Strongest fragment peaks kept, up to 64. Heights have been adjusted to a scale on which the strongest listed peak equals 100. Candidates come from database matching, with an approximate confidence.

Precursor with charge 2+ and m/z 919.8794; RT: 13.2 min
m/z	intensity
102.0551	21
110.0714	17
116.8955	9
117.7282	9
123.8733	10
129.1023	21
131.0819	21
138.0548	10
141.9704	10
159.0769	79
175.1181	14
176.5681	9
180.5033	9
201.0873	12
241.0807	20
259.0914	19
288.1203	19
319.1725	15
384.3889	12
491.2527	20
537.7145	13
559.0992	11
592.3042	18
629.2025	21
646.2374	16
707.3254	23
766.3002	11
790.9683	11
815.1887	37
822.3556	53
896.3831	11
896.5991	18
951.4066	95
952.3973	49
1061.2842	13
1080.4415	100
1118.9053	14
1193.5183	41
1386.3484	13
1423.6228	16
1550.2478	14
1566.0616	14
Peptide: SAEEDNLEEDDTATSGR (prob. 99%)
Precursor error: -0.4 ppm | Explained intensity: 63% | Cleavages seen: 11 of 16 | Protein match: Protein bassoon (BSN, Q9UPA5) | Species: Homo sapiens | Precursor neutral mass: 1837.744 Da | Order not shown by the fragments: S1-A2, E4-N6, A13-T14, S15-G16
Fragment matches: immonium E = 102.0551, a2 = 131.0819, b2 = 159.0769, y1 = 175.1181, internal-AE = 201.0873, internal-EE-18 = 241.0807, internal-EE = 259.0914, b3 = 288.1203, y3 = 319.1725, y5 = 491.2527, y6 = 592.3042, b6-17 = 629.2025, b6 = 646.2374, y7 = 707.3254, y8 = 822.3556, y9 = 951.4066, y10 = 1080.4415, y11 = 1193.5183

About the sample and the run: Origin (species): Homo sapiens. Brain homogenized in SDS buffer, ultracentrifuged; pellet solubilized in formic acid; reduced, alkylated, trypsin digested; ERLIC (amine column) fractionation into ~26 fractions; nano C18 LC on Q Exactive, data-dependent HCD top10. Conditions of this sample: run type: fraction series; material: post-mortem brain tissue; clinical group: dementia; fraction: ERLIC fraction 21. Fragmentation = HCD.